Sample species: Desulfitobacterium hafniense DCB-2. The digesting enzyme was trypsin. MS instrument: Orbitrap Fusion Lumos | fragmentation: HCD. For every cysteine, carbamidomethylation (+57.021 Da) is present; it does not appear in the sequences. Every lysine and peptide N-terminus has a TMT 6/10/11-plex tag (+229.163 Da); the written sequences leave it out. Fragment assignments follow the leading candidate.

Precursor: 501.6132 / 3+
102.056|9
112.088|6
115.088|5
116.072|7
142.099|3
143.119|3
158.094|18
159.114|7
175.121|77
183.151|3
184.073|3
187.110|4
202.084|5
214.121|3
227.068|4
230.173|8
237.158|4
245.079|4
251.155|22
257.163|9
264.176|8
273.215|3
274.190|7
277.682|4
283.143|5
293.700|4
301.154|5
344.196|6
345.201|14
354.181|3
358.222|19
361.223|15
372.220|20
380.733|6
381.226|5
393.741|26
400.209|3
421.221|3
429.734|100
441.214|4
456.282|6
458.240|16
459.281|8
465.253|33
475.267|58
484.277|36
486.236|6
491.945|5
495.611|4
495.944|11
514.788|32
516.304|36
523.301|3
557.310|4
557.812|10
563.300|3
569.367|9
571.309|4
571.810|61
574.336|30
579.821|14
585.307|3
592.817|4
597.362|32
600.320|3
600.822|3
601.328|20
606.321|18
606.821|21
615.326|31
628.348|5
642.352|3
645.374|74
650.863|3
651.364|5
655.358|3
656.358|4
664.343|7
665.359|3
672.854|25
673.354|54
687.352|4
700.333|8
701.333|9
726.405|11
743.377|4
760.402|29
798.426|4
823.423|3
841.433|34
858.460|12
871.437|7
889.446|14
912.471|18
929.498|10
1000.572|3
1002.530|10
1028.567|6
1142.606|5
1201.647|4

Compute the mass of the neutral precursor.
That works out to 1501.818 Da: (m/z − 1.00728) × 3.

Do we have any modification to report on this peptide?
No reportable modification.

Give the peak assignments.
{"175.121": "y_1+", "274.190": "y_2+", "361.223": "y_3+", "475.267": "y_4+", "574.336": "y_5+", "645.374": "y_6+", "760.402": "y_7+", "889.446": "y_8+", "1002.530": "y_9+", "579.821": "y_10++", "345.201": "b_1+", "251.155": "b_2++", "372.220": "b_4++", "858.460": "b_5+", "429.734": "b_5++", "929.498": "b_6+", "465.253": "b_6++", "1028.567": "b_7+", "514.788": "b_7++", "1142.606": "b_8+", "571.810": "b_8++", "615.326": "b_9++", "158.094": "y_1-NH3+", "257.163": "y_2-NH3+", "344.196": "y_3-NH3+", "458.240": "y_4-NH3+", "557.310": "y_5-NH3+", "628.348": "y_6-NH3+", "743.377": "y_7-NH3+", "871.437": "y_8-H2O+", "571.309": "y_10-NH3++", "484.277": "b_2-NH3+", "597.362": "b_3-NH3+", "726.405": "b_4-NH3+", "841.433": "b_5-NH3+", "421.221": "b_5-NH3++", "912.471": "b_6-NH3+", "563.300": "b_8-NH3++", "606.321": "b_9-H2O++", "1000.572": "a_7+", "495.611": "p-H2O+++", "495.944": "p-NH3+++", "159.114": "internal SV-CO", "184.073": "internal NS-H2O", "187.110": "internal SV", "202.084": "internal NS", "214.121": "internal VN", "227.068": "internal ED-H2O", "245.079": "internal ED", "283.143": "internal VNS-H2O", "301.154": "internal VNS", "102.056": "imm E", "112.088": "imm R-NH3", "230.173": "whole tag", "606.821": "b_9-H2O++ 13C"}

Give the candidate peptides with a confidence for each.
DRLEDAVNSVR (confidence 99%)

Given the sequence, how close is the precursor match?
Calculated m/z: 501.6090; error: +8.4 ppm.

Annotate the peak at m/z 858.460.
The peak at m/z 858.460 comes from b_5+, that is, the first 5 residues (DRLED), charge 1+.